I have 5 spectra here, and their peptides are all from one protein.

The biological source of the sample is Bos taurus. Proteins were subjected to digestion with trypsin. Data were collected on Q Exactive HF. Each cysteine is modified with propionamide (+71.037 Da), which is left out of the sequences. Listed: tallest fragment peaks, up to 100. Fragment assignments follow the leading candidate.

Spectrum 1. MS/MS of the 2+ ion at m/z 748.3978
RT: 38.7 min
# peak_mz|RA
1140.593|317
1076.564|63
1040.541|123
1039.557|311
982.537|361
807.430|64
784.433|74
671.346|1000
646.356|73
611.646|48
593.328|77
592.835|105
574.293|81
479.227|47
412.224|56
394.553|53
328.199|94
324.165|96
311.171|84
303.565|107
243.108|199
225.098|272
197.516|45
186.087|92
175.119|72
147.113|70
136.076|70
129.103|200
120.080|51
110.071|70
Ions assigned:
y1 +R 175.119
y6 574.293
y7 +P 671.346
y8 +L 784.433
y10 +PT 982.537
y11 +G 1039.557
y12 +T 1140.593
b2 +GQ 186.087
b3 +G 243.108
b12 1076.564
b3-H2O 225.098
b9-H2O 807.430
Assignment: GQGLTGPTLPPGSSAR (high, 99%)

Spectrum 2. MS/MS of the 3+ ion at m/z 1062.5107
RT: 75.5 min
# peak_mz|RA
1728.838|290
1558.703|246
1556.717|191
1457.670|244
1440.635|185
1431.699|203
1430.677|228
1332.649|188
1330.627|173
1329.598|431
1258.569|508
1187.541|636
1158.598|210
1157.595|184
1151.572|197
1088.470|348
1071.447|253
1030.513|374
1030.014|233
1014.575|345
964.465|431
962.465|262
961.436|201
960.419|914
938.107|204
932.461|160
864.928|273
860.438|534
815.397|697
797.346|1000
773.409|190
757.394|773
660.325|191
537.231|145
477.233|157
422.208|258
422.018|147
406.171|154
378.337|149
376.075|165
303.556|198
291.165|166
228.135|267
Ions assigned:
y3 +GSK 291.165
y4 +M 422.208
y5 +D 537.231
y7 +PY 797.346
y8 +Y 960.419
y9 +Q 1088.470
y10 +V 1187.541
y11 +A 1258.569
y12 +A 1329.598
y13 +Q 1457.670
y14 +V 1556.717
b5 660.325
b6 +L 773.409
b7 +S 860.438
b10 +PEA 1157.595
b12 +CV 1430.677
b14^2+ +QA 815.397
b15 +V 1728.838
b15^2+ 864.928
b17^2+ +QA 964.465
y9-NH3 1071.447
y13-NH3 1440.635
int(VQ) 228.135
b10 isotope 1158.598
Assignment: RYPGWLSPEACVQAVQAAVQYPYDMGSK (high, 99%)

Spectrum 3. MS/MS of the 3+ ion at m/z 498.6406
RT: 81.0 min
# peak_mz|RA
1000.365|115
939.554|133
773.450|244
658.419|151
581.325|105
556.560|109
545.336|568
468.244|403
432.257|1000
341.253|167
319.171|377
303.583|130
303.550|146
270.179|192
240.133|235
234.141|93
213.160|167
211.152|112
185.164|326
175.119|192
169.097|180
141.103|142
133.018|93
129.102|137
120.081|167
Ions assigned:
y1 +R 175.119
y3 +SG 319.171
y4 +I 432.257
y5 +I 545.336
y6 +L 658.419
y7 +D 773.450
b2 +LV 213.160
b3 +G 270.179
y9-H2O 939.554
a2 185.164
int(PA-CO) 141.103
int(PA) 169.097
int(PAA) 240.133
int(PAALD) 468.244
int(PAALDL) 581.325
Assignment: LVGVPAALDLIISGR (high, 99%)

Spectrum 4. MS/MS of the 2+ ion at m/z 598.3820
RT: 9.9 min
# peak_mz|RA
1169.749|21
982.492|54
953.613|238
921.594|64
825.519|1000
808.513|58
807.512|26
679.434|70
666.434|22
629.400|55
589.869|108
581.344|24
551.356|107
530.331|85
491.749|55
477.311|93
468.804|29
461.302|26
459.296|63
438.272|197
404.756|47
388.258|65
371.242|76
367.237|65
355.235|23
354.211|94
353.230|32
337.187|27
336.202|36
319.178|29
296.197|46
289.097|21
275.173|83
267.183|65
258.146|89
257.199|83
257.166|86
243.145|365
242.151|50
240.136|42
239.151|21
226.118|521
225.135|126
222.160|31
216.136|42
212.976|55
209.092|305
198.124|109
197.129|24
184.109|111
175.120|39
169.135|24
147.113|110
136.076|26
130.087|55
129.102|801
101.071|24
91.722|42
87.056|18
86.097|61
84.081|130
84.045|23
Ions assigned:
y1 +K 147.113
y2 +Q 275.173
y3 +I 388.258
y4 +A 459.296
y5 +A 530.331
y6 +V 629.400
y8 +PV 825.519
y9 +K 953.613
y9^2+ 477.311
b2 +NK 243.145
b3 +K 371.242
b6 +PVV 666.434
b8 +AA 808.513
b8^2+ 404.756
b9 +I 921.594
b9^2+ 461.302
y1-H2O 129.102
y1-NH3 130.087
y2-NH3 258.146
y9-NH3^2+ 468.804
b2-H2O 225.135
b2-NH3 226.118
b3-H2O 353.230
b3-NH3 354.211
a1 87.056
p-NH3^2+ 589.869
int(PV-CO) 169.135
int(PV) 197.129
int(IQ) 242.151
int(KK) 257.199
int(PVV) 296.197
int(VAAI) 355.235
int(PVVA) 367.237
int(PVVAA) 438.272
int(PVVAAI) 551.356
imm Q-NH3 84.045
imm K-NH3 84.081
imm L/I 86.097
imm Q 101.071
Assignment: NKKPVVAAIQK (high, 99%)

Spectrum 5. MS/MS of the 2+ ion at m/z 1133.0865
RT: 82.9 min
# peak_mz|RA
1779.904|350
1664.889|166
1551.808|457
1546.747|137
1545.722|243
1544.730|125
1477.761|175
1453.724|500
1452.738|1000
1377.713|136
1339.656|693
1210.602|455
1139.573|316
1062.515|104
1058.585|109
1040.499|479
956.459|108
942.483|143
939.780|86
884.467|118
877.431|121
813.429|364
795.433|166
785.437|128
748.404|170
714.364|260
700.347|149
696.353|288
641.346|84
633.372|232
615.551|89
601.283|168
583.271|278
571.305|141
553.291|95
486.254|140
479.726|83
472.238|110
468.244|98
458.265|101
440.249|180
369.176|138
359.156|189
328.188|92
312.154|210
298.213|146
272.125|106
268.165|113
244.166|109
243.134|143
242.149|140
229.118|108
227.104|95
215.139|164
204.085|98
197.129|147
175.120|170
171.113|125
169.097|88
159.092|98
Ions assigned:
y5 633.372
y6 +D 748.404
y7 +E 877.431
y8 +Y 1040.499
y9 +V 1139.573
y10 +A 1210.602
y11 +E 1339.656
y12 +I 1452.738
y13 +V 1551.808
y14 +L 1664.889
y15 +D 1779.904
b2 +EL 243.134
b5 +SGV 486.254
b6 +D 601.283
b7 +L 714.364
b8 +V 813.429
b3-H2O 312.154
b4-H2O 369.176
b5-H2O 468.244
b6-H2O 583.271
b7-H2O 696.353
b8-H2O 795.433
a2 215.139
a8 785.437
int(AV) 171.113
int(DL) 229.118
int(GVD) 272.125
int(VDL) 328.188
int(SGVD) 359.156
Assignment: ELSGVDLVIEAVYEDMNLKK (high, 99%)

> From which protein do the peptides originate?
Peroxisomal bifunctional enzyme (EHHADH, A0AAA9SND8).

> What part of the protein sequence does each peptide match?
NKKPVVAAIQK (86-96), LVGVPAALDLIISGR (142-156), RYPGWLSPEACVQAVQAAVQYPYDMGSK (223-250), ELSGVDLVIEAVYEDMNLKK (371-390), GQGLTGPTLPPGSSAR (536-551).

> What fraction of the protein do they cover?
They cover 12% of the protein, 90 of its 723 residues.